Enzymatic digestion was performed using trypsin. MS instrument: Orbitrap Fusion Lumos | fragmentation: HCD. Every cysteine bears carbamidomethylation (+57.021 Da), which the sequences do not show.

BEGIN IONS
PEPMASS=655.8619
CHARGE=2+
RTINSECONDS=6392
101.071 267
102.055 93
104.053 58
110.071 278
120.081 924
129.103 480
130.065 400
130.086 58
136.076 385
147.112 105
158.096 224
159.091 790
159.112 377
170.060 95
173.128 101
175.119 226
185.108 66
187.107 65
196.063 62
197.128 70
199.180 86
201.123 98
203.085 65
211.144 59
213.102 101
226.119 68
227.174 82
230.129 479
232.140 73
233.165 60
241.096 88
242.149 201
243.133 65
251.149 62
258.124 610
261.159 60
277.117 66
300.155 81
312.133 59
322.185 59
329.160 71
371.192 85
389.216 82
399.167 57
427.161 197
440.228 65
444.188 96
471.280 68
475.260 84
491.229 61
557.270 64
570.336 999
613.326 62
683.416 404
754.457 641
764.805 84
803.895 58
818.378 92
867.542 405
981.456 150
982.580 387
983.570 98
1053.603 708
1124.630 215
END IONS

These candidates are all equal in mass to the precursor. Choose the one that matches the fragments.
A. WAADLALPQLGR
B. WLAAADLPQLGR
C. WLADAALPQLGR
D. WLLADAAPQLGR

(A)
The b and y ion matches total 13 for A, 5 for B, 7 for C and 4 for D.

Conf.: 99%
Annotation: y(1) +R at 175.119, y(2) +G at 232.140, y(5) +PQL at 570.336, y(6) +L at 683.416, y(7) +A at 754.457, y(8) +L at 867.542, y(9) +D at 982.580, y(10) +A at 1053.603, y(11) +A at 1124.630, b(2) +WA at 258.124, b(3) +A at 329.160, b(4) +D at 444.188, b(5) +L at 557.270, a(2) at 230.129, int LP at 211.144, int PQ at 226.119, int QL at 242.149, int ADL at 300.155, int AADL at 371.192, immonium Q at 101.071, immonium W at 159.091